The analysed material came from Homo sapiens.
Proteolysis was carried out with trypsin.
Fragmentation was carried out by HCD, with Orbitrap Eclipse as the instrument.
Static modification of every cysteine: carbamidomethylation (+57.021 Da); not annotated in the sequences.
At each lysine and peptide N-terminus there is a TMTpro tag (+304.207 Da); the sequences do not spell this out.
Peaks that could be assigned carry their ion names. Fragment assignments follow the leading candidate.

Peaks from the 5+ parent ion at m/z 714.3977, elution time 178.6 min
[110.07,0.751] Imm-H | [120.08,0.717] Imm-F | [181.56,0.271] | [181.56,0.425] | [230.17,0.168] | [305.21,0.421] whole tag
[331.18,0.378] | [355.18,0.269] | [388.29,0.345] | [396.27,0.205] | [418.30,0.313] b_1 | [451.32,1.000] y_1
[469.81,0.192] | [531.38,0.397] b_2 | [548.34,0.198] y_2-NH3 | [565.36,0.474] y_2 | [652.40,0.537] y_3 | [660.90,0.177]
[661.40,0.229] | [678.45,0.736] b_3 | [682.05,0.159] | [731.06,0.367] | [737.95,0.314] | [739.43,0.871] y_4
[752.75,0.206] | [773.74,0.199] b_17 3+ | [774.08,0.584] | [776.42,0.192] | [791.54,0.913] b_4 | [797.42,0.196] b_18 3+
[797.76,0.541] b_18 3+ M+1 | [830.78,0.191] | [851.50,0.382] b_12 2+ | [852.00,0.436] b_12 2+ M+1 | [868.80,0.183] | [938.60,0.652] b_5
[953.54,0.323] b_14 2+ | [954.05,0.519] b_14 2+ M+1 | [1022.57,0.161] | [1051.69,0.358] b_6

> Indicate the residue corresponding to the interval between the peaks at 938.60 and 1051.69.
Difference 113.09, in line with leucine or isoleucine (L/I) (residue mass 113.08).

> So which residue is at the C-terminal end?
K (lysine).

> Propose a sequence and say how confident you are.
1. LLFIFLLGHDIDFGHM(+15.99)EAVNLLSSNK: 0.98

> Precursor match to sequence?
Using the theoretical m/z of 714.3964, one obtains an error of +1.8 ppm.

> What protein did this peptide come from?
AP-2 complex subunit alpha-1 (AP2A1, O95782), residues 62 to 87.

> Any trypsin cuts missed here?
The peptide contains none.

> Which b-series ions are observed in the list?
b1, b2, b3, b4, b5, b6, b12, b14, b17 and b18.